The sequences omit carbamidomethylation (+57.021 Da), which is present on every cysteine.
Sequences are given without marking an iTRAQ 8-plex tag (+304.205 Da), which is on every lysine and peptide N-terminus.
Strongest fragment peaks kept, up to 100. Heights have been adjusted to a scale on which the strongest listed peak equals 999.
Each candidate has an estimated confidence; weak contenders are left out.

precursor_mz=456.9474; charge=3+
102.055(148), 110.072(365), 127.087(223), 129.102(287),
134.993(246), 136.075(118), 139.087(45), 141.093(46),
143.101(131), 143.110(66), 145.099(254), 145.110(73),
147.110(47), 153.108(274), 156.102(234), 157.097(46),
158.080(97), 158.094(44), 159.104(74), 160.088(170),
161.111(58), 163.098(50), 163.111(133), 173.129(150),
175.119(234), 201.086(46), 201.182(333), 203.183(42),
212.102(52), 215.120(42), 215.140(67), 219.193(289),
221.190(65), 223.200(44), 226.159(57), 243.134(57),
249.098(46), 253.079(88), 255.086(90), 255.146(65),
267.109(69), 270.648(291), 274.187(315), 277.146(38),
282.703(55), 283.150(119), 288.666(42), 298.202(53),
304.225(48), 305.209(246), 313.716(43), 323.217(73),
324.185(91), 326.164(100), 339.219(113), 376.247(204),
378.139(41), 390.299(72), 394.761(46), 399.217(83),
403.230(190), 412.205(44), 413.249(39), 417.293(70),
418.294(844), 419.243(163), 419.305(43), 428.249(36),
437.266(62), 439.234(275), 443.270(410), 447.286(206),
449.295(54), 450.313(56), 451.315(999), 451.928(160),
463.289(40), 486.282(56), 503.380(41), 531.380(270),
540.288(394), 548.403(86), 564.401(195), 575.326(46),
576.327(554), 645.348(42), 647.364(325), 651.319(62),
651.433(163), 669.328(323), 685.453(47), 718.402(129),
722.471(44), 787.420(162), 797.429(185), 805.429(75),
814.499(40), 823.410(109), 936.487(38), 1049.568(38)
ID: AAEAASIK, probability 99%
Theoretical neutral mass: 1367.8234 Da | Precursor mass error: -2.2 ppm | Matched intensity: 27% | Residues the ladder does not order: none
Annotation: y1 at 451.315; y1^2+ at 226.159; y2 at 564.401; y2^2+ at 282.703; y3 at 651.433; y4 at 722.471; b1 at 376.247; b2 at 447.286; b3 at 576.327; b4 at 647.364; b5 at 718.402; b6 at 805.429; y2-NH3^2+ at 274.187; b6-H2O at 787.420; immonium E at 102.055; tag ion at 305.209

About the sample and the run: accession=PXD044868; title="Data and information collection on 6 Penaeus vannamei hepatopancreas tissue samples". Species sampled: Penaeus vannamei. Experimental condition: material: hepatopancreas; treatment: white spot syndrome virus infection; time: 12 h post infection. Cleavage enzyme: trypsin. Source instrument: Q Exactive HF.